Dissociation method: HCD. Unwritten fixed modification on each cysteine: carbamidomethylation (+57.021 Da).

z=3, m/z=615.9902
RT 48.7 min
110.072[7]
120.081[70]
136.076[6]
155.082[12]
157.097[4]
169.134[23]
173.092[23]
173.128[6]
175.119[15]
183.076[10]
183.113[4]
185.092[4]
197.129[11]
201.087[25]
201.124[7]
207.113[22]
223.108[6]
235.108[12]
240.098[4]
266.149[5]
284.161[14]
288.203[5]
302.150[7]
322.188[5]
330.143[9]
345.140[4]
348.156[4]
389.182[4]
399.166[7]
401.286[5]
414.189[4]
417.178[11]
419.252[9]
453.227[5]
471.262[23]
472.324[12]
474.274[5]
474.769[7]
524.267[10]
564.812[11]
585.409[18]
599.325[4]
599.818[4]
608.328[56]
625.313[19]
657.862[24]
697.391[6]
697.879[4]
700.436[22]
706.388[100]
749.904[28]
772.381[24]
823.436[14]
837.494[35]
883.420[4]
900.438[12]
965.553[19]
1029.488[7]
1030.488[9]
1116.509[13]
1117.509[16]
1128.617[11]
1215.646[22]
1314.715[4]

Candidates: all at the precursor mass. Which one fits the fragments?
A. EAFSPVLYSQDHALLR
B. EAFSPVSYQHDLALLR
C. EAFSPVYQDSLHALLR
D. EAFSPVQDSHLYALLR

Choice B (EAFSPVSYQHDLALLR).

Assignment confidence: 0.99
Labelled peaks: y12++ at 706.388, imm F at 120.081, y10++ at 608.328, y7 at 837.494, y13++ at 749.904, b2 at 201.087, y11++ at 657.862, internal PV-CO at 169.134, a2 at 173.092, internal FS-CO at 207.113, y10 at 1215.646, y6 at 700.436, y8 at 965.553, y5 at 585.409, y1 at 175.119, internal SPV at 284.161, y14++ at 823.436, internal FS at 235.108, y4 at 472.324, y9++ at 564.812, internal PV at 197.129, b4-H2O at 417.178, y9 at 1128.617, b2-H2O at 183.076, b3-H2O at 330.143, y7++ at 419.252, y8-NH3++ at 474.769, imm H at 110.072, imm Y at 136.076, y3 at 401.286, internal SPV-H2O at 266.149, y2 at 288.203, y8-H2O++ at 474.274, b3 at 348.156, y11 at 1314.715, internal SP-CO at 157.097, internal SP at 185.092, y12-NH3++ at 697.879, y10-NH3++ at 599.818, y10-H2O++ at 599.325